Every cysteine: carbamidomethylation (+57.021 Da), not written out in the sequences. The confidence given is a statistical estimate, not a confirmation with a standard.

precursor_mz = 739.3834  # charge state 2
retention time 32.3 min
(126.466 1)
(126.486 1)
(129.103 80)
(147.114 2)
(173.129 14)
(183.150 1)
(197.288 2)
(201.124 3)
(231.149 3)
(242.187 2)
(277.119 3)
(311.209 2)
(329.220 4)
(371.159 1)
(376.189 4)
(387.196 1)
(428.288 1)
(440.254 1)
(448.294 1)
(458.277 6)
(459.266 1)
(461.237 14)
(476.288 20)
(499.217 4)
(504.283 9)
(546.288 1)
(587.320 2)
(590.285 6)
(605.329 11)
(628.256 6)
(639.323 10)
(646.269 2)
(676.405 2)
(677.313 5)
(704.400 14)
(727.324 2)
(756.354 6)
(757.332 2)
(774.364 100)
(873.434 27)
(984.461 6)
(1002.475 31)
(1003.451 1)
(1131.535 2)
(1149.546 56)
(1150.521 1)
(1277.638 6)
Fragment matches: y1 at 147.114, y4 at 461.237, y5 at 590.285, y6 at 677.313, y7 at 774.364, y8 at 873.434, y9 at 1002.475, y10 at 1149.546, y11 at 1277.638, y11++ at 639.323, b2 at 201.124, b3 at 329.220, b4 at 476.288, b5 at 605.329, b6 at 704.400, y1-H2O at 129.103, y7-H2O at 756.354, y7-NH3 at 757.332, y9-H2O at 984.461, y10-H2O at 1131.535, b3-H2O at 311.209, b4-H2O at 458.277, b4-NH3 at 459.266, b5-H2O at 587.320, a2 at 173.129, a4 at 448.294, a6 at 676.405, int LK at 242.187, int FE at 277.119, int PSEG at 371.159, int FEV at 376.189, int PSEGQ at 499.217, int KFEV at 504.283, int PSEGQE at 628.256
Likeliest peptide: SLKFEVPSEGQEK
Estimated confidence: 99%
Not ruled out: -
PTMs: none | Calculated monoisotopic mass: 1476.7460 Da | Intensity explained: 96% | Cleavages seen: 9 of 12 | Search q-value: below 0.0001 | Species: Sordaria macrospora | Neutral mass: 1476.752 Da

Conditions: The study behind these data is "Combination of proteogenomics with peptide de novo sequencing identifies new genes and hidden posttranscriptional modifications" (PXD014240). This one is from Sordaria macrospora. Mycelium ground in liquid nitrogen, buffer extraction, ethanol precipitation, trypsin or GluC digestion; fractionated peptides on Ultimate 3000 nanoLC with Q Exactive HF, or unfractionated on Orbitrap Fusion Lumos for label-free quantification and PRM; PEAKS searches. Sample details: strain: R19027 (wild type); genotype: wild type; genome: PRJNA391581; material: mycelium; time: 7 days; medium: BMM liquid medium; method: trypsin digestion, pH 8. Peptides were produced with trypsin as the protease.